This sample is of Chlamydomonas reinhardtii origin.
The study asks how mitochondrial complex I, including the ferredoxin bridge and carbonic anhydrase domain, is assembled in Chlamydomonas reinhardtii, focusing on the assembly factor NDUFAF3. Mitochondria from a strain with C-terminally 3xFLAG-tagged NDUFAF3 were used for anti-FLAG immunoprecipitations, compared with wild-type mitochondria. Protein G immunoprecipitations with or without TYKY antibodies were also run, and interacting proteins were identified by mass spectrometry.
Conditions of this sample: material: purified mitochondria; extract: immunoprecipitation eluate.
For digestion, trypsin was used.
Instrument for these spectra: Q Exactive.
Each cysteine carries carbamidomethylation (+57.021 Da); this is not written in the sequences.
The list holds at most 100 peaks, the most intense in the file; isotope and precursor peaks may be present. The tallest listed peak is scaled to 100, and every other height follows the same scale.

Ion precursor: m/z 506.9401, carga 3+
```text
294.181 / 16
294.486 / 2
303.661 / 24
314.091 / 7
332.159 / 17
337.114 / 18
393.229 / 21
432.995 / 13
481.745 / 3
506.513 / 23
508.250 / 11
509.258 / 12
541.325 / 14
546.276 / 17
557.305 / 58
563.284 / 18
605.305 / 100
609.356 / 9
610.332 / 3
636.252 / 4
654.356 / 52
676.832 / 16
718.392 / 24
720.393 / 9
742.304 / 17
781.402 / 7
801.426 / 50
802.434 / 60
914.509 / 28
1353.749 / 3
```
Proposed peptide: RLATDPFLPDAFR (0.90)
PTMs: none; Molecular formula: C70H107N19O19; Calculated monoisotopic mass: 1517.7991 Da; Explained intensity: 51%; Backbone bonds with an ion: 5 of 12; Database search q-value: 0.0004
Assignments:
y3	393.229
b5	557.305
y5	605.305
b6	654.356
y6	718.392
b7	801.426
b8	914.509